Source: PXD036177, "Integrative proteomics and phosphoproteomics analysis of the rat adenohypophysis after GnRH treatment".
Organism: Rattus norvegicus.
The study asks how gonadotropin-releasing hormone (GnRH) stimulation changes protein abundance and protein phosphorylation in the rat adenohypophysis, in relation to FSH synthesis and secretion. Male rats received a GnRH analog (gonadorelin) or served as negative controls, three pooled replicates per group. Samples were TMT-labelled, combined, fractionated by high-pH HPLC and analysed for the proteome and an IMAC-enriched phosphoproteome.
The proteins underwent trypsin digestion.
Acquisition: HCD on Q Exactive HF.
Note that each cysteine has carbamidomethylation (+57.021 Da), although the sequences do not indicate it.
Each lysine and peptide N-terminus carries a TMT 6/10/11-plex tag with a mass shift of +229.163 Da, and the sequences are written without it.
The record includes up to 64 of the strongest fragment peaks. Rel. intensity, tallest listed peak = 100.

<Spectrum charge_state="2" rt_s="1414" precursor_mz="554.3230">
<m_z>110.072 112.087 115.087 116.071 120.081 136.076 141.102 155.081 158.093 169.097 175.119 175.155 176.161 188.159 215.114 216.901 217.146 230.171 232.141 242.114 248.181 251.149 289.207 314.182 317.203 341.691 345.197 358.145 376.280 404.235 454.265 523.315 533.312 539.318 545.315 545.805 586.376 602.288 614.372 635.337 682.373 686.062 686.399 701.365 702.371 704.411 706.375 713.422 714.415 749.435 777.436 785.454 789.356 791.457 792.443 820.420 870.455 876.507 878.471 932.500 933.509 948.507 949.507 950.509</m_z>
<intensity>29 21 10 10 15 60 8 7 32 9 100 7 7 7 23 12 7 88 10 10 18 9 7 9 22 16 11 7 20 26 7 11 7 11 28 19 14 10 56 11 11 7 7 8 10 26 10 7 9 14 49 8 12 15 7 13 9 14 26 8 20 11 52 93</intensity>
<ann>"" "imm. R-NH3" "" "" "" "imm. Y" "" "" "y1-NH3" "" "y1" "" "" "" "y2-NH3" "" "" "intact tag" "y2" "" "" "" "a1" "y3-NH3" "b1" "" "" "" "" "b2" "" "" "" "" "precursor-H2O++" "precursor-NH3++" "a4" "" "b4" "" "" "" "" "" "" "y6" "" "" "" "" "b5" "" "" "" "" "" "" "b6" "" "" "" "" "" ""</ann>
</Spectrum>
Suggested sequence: SSPIYVGR 99%
Mods: only the fixed ones | Chemical formula: C47[13C]4H83N12[15N]O14 | Calculated mass: 1106.6287 Da | Precursor error: +2.5 ppm | Intensity explained: 49% | Taxon: Rattus norvegicus | Measured neutral mass: 1106.631 Da | Order taken from the database: P3-I4